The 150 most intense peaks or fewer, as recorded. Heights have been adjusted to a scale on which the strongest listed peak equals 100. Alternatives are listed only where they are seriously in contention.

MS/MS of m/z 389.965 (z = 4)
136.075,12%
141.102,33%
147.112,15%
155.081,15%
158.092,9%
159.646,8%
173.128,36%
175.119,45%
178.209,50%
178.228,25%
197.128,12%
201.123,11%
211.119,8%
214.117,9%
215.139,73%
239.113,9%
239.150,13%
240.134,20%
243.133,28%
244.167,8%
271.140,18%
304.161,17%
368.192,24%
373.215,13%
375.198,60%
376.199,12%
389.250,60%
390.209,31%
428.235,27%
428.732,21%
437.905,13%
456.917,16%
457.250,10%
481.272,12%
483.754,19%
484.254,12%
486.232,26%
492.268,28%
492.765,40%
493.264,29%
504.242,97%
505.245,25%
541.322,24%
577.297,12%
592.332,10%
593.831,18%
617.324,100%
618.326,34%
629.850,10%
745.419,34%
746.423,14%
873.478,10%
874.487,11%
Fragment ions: [(175.119, "y1+ +R"), (304.161, "y2+ +E"), (375.198, "y3+ +A"), (504.242, "y4+ +E"), (617.324, "y5+ +L"), (745.419, "y6+ +K"), (373.215, "y6++"), (873.478, "y7+ +Q"), (243.133, "b2+ +LE"), (158.092, "y1-NH3+"), (486.232, "y4-H2O+"), (428.235, "y7-H2O++"), (492.268, "y8-H2O++"), (215.139, "a2+"), (376.199, "y3+ isotope"), (505.245, "y4+ isotope"), (618.326, "y5+ isotope"), (746.423, "y6+ isotope")]
Hits:
1. LEAK[GG]QQKLEAER	confident
Calculated monoisotopic mass: 1555.8318 Da | Bond coverage: 8 of 11 | From protein: Small integral membrane protein 11 (SMIM11, P58511) | Neutral mass: 1555.831 Da

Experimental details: In terms of species, the sample is from Homo sapiens. Sample conditions: strain: HEK293T; material: cells; genotype: mysterin ATPase mutant (K2426A/K2775A) overexpression; extract: K-ε-GG ubiquitin remnant peptide enrichment. Cleaved with trypsin. How were the spectra acquired? On Orbitrap Fusion Lumos, using HCD.